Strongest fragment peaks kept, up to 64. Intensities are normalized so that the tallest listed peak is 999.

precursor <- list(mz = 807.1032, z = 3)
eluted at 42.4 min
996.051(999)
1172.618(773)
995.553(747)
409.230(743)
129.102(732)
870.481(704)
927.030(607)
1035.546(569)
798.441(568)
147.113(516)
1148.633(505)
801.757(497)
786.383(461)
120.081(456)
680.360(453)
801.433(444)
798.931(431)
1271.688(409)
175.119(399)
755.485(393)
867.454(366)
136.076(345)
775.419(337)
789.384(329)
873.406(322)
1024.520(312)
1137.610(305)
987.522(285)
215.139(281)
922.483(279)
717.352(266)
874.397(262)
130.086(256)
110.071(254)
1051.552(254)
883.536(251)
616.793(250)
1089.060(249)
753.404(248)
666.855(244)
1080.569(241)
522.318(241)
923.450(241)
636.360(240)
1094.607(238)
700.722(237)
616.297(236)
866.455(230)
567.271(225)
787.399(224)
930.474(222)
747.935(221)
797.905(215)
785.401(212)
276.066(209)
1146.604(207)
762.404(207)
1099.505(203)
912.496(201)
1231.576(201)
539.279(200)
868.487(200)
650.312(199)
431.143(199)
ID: MGIQHLGNALLVC(+57.02)EQPRELLK
Confidence in the match: 99%
Modifications: carbamidomethylation on C13
Formula: C105H179N31O30S2
Theoretical neutral mass: 2418.2876 Da
Precursor error: +0.1 ppm
Observed mass: 2418.288 Da
Fragment annotation:
996.051(999) (y_17++ isotope)
1172.618(773) (y_9)
995.553(747) (y_17++)
409.230(743) (unknown)
129.102(732) (y_1-H2O)
870.481(704) (y_15++)
927.030(607) (y_16++)
1035.546(569) (b_10)
798.441(568) (unknown)
147.113(516) (y_1)
1148.633(505) (b_11)
801.757(497) (unknown)
786.383(461) (unknown)
120.081(456) (unknown)
680.360(453) (b_6)
801.433(444) (precursor-NH3+++)
798.931(431) (unknown)
1271.688(409) (y_10)
175.119(399) (unknown)
755.485(393) (y_6)
867.454(366) (unknown)
136.076(345) (unknown)
775.419(337) (unknown)
789.384(329) (unknown)
873.406(322) (unknown)
1024.520(312) (unknown)
1137.610(305) (unknown)
987.522(285) (unknown)
215.139(281) (unknown)
922.483(279) (unknown)
717.352(266) (unknown)
874.397(262) (unknown)
130.086(256) (y_1-NH3)
110.071(254) (immonium H)
1051.552(254) (unknown)
883.536(251) (y_7)
616.793(250) (unknown)
1089.060(249) (unknown)
753.404(248) (unknown)
666.855(244) (unknown)
1080.569(241) (b_19++)
522.318(241) (unknown)
923.450(241) (unknown)
636.360(240) (unknown)
1094.607(238) (unknown)
700.722(237) (unknown)
616.297(236) (unknown)
866.455(230) (unknown)
567.271(225) (b_5)
787.399(224) (unknown)
930.474(222) (unknown)
747.935(221) (unknown)
797.905(215) (unknown)
785.401(212) (unknown)
276.066(209) (unknown)
1146.604(207) (unknown)
762.404(207) (unknown)
1099.505(203) (unknown)
912.496(201) (unknown)
1231.576(201) (unknown)
539.279(200) (a_5)
868.487(200) (unknown)
650.312(199) (unknown)
431.143(199) (unknown)

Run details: Peptides were fragmented with HCD. Origin: chemical peptide synthesis.